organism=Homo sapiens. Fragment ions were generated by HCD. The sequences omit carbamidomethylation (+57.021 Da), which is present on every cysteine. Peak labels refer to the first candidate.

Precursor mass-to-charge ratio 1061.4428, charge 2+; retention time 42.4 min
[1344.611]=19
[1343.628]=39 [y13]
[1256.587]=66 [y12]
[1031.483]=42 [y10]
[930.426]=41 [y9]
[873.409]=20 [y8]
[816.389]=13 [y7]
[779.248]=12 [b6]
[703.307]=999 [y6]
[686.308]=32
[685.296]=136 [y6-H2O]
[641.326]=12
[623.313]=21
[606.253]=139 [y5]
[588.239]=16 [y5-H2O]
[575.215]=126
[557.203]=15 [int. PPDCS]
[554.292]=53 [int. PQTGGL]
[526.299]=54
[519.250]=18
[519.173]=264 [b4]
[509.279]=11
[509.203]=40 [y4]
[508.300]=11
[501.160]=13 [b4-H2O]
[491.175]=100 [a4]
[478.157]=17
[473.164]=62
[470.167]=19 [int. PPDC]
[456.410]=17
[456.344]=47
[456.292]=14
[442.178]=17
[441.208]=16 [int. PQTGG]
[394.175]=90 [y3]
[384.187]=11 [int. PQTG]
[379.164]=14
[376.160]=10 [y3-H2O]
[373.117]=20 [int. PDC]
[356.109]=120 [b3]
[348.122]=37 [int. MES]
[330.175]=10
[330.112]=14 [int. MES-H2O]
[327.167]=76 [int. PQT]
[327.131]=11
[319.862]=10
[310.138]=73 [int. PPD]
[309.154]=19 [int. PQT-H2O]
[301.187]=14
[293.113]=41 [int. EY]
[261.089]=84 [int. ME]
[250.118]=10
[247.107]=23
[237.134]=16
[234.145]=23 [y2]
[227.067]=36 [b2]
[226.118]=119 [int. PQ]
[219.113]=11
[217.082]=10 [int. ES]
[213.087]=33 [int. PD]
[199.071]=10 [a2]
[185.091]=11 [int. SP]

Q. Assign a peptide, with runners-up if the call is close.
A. (-17.03)-QDEYMESPQTGGLPPDCSK (0.99)

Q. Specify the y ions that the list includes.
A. y2, y3, y4, y5, y6, y7, y8, y9, y10, y12 and y13.

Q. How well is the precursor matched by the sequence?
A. The deviation from the calculated m/z of 1061.4406 is +2.1 ppm.

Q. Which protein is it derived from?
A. Complement C1q tumor necrosis factor-related protein 3 (C1QTNF3, Q9BXJ4), residues 23 to 41.